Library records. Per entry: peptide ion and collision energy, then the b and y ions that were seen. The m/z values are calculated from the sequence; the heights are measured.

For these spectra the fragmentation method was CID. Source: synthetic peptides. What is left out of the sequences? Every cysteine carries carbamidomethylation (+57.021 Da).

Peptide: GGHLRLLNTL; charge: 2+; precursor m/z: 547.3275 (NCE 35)
<pre>
> [233.150, 14] y(2)
> [252.109, 10] b(3)
> [347.193, 9] y(3)
> [365.193, 7] b(4)
> [374.235, 7] b(7) 2+
> [421.777, 3] y(7) 2+
> [431.256, 39] b(8) 2+
> [460.277, 3] y(4)
> [481.780, 100] b(9) 2+
> [490.306, 48] y(8) 2+
> [518.817, 3] y(9) 2+
> [521.294, 17] b(5)
> [573.361, 3] y(5)
> [634.378, 13] b(6)
> [729.462, 15] y(6)
> [747.462, 59] b(7)
> [842.546, 14] y(7)
> [861.505, 24] b(8)
> [962.553, 2] b(9)
</pre>

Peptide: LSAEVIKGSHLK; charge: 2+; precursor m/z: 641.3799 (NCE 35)
<pre>
> [201.123, 4] b(2)
> [260.197, 6] y(2)
> [272.160, 2] b(3)
> [397.256, 6] y(3)
> [401.203, 10] b(4)
> [441.282, 4] y(8) 2+
> [484.288, 7] y(4)
> [500.271, 21] b(5)
> [505.803, 13] y(9) 2+
> [511.785, 12] b(10) 2+
> [541.309, 100] y(5)
> [568.327, 21] b(11) 2+
> [584.838, 40] y(11) 2+
> [613.356, 15] b(6)
> [669.404, 42] y(6)
> [741.451, 3] b(7)
> [782.488, 59] y(7)
> [798.472, 5] b(8)
> [881.557, 29] y(8)
> [885.504, 5] b(9)
> [1010.599, 8] y(9)
> [1022.563, 18] b(10)
> [1081.636, 7] y(10)
> [1135.647, 17] b(11)
</pre>

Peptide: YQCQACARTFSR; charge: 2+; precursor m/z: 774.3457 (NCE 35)
<pre>
> [262.151, 11] y(2)
> [292.129, 51] b(2)
> [409.219, 32] y(3)
> [449.222, 8] y(7) 2+
> [452.160, 38] b(3)
> [484.740, 14] y(8) 2+
> [510.267, 100] y(4)
> [519.716, 5] b(8) 2+
> [548.769, 19] y(9) 2+
> [570.240, 8] b(9) 2+
> [580.218, 8] b(4)
> [628.785, 57] y(10) 2+
> [651.255, 27] b(5)
> [666.368, 22] y(5)
> [687.290, 8] b(11) 2+
> [692.814, 16] y(11) 2+
> [737.405, 22] y(6)
> [811.286, 3] b(6)
> [882.323, 8] b(7)
> [897.436, 14] y(7)
> [968.473, 11] y(8)
> [1038.424, 65] b(8)
> [1096.532, 5] y(9)
> [1139.472, 16] b(9)
> [1256.562, 11] y(10)
> [1286.541, 30] b(10)
> [1373.573, 59] b(11)
</pre>

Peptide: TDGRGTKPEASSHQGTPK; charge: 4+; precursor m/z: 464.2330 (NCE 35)
<pre>
> [147.113, 4] y(1)
> [217.082, 7] b(2)
> [244.166, 14] y(2)
> [265.650, 7] y(5) 2+
> [304.823, 3] y(9) 3+
> [334.180, 5] y(6) 2+
> [345.213, 1] y(3)
> [358.688, 13] b(7) 2+
> [367.516, 2] b(11) 3+
> [377.696, 2] y(7) 2+
> [380.188, 100] y(11) 3+
> [396.527, 2] b(12) 3+
> [402.235, 17] y(4)
> [421.212, 6] y(8) 2+
> [422.886, 6] y(12) 3+
> [430.204, 4] b(4)
> [442.213, 40] b(13) 3+
> [456.730, 19] y(9) 2+
> [471.736, 4] b(9) 2+
> [475.576, 7] y(14) 3+
> [484.899, 43] b(14) 3+
> [487.226, 3] b(5)
> [503.906, 22] b(15) 3+
> [507.254, 3] b(10) 2+
> [521.252, 5] y(10) 2+
> [530.293, 34] y(5)
> [537.589, 38] b(16) 3+
> [546.617, 35] y(16) 3+
> [550.770, 31] b(11) 2+
> [569.778, 43] y(11) 2+
> [569.940, 47] b(17) 3+
> [584.959, 24] y(17) 3+
> [588.274, 15] b(6)
> [594.286, 24] b(12) 2+
> [662.816, 52] b(13) 2+
> [667.352, 2] y(6)
> [716.369, 35] b(7)
> [726.845, 1] b(14) 2+
> [754.384, 2] y(7)
> [755.356, 2] b(15) 2+
> [805.880, 5] b(16) 2+
> [841.416, 2] y(8)
> [912.453, 4] y(9)
</pre>

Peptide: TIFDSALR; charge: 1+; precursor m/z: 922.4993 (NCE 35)
<pre>
> [288.203, 2] y(2)
> [359.240, 3] y(3)
> [446.272, 100] y(4)
> [477.234, 2] b(4)
> [561.299, 3] y(5)
> [635.304, 4] b(6)
> [708.367, 2] y(6)
> [748.388, 1] b(7)
> [821.452, 1] y(7)
</pre>

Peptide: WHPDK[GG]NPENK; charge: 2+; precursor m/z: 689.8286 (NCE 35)
<pre>
> [261.156, 3] y(2)
> [324.146, 54] b(2)
> [487.251, 5] y(4)
> [528.259, 3] y(8) 2+
> [536.225, 4] b(4)
> [559.754, 1] b(8) 2+
> [596.789, 8] y(9) 2+
> [601.294, 2] y(5)
> [616.776, 2] b(9) 2+
> [778.363, 1] b(5)
> [843.432, 8] y(6)
> [892.406, 4] b(6)
> [958.459, 2] y(7)
> [1055.512, 100] y(8)
> [1118.501, 4] b(8)
</pre>

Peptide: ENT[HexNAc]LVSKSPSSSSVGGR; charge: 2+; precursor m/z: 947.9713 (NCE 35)
<pre>
> [289.162, 3] y(3)
> [388.230, 2] y(4)
> [475.262, 3] y(5)
> [562.294, 4] y(6)
> [568.289, 2] y(12) 2+
> [617.823, 7] y(13) 2+
> [649.326, 2] y(7)
> [661.304, 1] b(4)
> [674.365, 5] y(14) 2+
> [736.358, 3] y(8)
> [754.360, 2] b(13) 2+
> [826.429, 2] y(15) 2+
> [832.405, 1] b(15) 2+
> [833.411, 58] y(9)
> [860.915, 4] b(16) 2+
> [883.450, 10] y(16) 2+
> [920.443, 100] y(10)
> [1048.538, 18] y(11)
> [1062.531, 8] b(8)
> [1135.570, 82] y(12)
> [1234.639, 23] y(13)
> [1347.723, 4] y(14)
</pre>